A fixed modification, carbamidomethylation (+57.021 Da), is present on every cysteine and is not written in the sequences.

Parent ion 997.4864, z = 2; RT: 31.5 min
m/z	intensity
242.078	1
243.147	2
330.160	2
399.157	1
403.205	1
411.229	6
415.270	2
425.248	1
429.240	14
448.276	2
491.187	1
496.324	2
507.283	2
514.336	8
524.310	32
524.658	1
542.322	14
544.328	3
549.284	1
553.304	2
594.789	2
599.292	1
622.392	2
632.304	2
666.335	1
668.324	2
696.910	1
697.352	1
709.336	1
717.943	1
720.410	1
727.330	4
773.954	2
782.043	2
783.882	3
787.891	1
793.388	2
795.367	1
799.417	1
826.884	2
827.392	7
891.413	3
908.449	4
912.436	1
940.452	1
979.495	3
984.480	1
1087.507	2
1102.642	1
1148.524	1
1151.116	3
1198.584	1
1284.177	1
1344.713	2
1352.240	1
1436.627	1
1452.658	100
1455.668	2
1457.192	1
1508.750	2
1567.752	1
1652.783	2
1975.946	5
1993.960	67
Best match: VLESIPCTDALENDYVR (confidence 0.99)
Molecular formula: C85H136N22O31S
Matched intensity: 52%
Backbone bonds with an ion: 9 of 16
Neutral mass: 1992.958 Da
Ions assigned: b4-H2O = 411.229, b4 = 429.240, b5-H2O = 524.310, b5 = 542.322, y5 = 666.335, y6 = 795.367, b7 = 799.417, y14 2+ = 826.884, y15 2+ = 891.413, y7 = 908.449, y8 = 979.495, y12 = 1452.658, y14 = 1652.783

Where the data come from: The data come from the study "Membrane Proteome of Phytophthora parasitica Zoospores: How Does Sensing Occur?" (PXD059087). Derived from Phytophthora nicotianae. Conditions of this sample: material: zoospore flagella membrane fraction; time: zoospore stage; medium: V8 liquid medium, then 2% water agar for 7 days, zoospores released in water; extract: membrane-enriched (Mem-PER), SDS-PAGE gel band in-gel tryptic digest. Digest: trypsin. Data were collected on timsTOF Pro.